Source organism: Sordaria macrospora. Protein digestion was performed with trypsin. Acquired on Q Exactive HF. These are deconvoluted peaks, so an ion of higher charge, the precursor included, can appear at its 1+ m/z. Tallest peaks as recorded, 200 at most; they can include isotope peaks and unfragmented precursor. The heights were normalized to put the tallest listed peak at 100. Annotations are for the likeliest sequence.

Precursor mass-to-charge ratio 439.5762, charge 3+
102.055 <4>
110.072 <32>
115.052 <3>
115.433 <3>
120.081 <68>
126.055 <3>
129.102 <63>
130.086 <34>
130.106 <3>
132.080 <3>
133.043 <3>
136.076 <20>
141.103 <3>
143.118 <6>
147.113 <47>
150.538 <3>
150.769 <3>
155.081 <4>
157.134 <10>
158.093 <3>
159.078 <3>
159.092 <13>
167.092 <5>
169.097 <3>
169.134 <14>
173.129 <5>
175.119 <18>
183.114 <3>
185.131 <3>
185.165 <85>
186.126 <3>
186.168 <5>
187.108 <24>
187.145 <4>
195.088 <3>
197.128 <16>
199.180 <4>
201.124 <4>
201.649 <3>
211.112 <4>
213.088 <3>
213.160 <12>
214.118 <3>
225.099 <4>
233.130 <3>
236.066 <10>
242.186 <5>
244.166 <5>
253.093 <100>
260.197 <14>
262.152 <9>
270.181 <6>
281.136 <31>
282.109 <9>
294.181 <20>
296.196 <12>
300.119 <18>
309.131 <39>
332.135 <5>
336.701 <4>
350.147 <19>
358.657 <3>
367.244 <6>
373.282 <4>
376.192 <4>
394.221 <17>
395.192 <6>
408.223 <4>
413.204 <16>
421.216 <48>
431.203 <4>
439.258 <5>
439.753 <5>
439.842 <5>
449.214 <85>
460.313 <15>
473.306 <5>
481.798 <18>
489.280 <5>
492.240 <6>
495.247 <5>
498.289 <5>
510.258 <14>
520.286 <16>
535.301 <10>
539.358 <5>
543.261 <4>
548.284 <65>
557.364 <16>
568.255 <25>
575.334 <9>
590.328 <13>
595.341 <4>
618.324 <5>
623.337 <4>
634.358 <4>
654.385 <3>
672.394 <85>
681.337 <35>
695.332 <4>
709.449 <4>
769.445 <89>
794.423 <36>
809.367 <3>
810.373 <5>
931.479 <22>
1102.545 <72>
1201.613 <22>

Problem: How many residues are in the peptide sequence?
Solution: 12 residues long.

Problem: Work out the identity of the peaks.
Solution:
mz,ion
147.113,y1
260.197,y2
373.282,y3
187.145,y3²⁺
460.313,y4
575.334,y5
672.394,y6
336.701,y6²⁺
769.445,y7
253.093,b2
350.147,b3
449.214,b4
548.284,b5
129.102,y1-H2O
130.086,y1-NH3
242.186,y2-H2O
654.385,y6-H2O
332.135,b3-H2O
431.203,b4-H2O
225.099,a2
520.286,a5
282.109,int. PDS-H2O
294.181,int. VPP
296.196,int. PVV
300.119,int. PDS
413.204,int. PDSI
510.258,int. PPDSI
623.337,int. PPDSII
110.072,Imm-H
130.106,y1-H2O M+1

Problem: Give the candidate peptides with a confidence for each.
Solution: DHPVVPPDSIIK
Confidence: 90%

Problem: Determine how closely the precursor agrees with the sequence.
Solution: Against the calculated m/z of 439.5785, the error is -5.2 ppm.

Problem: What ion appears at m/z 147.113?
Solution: You are looking at y1 at m/z 147.113, which corresponds to the last residue (K), charge 1+.